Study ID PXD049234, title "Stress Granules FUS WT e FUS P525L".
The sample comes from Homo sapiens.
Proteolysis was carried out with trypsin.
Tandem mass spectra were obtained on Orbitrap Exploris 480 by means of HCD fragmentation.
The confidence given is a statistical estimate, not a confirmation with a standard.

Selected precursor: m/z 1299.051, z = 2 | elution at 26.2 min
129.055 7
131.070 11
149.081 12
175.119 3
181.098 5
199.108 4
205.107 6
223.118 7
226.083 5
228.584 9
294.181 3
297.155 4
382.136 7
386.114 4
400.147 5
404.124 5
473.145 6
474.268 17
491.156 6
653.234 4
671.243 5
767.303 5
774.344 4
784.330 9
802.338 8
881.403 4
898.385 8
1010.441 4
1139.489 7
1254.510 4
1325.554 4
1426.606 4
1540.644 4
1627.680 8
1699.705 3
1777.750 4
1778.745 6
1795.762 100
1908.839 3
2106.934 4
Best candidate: ENC(cam)SPTIPASNTADEEYEDGIER
P(correct): 99%
Modifications: carbamidomethylation on C3 | Elemental formula: C105H161N29O46S | Monoisotopic mass: 2596.0871 Da | Bond coverage: 14 of 22 | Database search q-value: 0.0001 | Protein's organism: Homo sapiens | Measured neutral mass: 2596.087 Da | Order taken from the database: E1-C3, P5-T6, P8-A9, Y17-D19, G20-E22
Peak identities: 175.12 (y1) | 181.10 (internal PT-H2O) | 199.11 (internal PT) | 226.08 (b2-H2O) | 386.11 (b3-H2O) | 404.12 (b3) | 473.15 (b4-H2O) | 474.27 (y4) | 491.16 (b4) | 671.24 (b6-H2O) | 774.34 (a7) | 784.33 (b7-H2O) | 802.34 (b7) | 881.40 (y7) | 898.39 (y16++) | 1010.44 (y8) | 1139.49 (y9) | 1254.51 (y10) | 1325.55 (y11) | 1426.61 (y12) | 1540.64 (y13) | 1627.68 (y14) | 1777.75 (y16-H2O) | 1778.75 (y16-NH3) | 1795.76 (y16) | 1908.84 (y17) | 2106.93 (y19)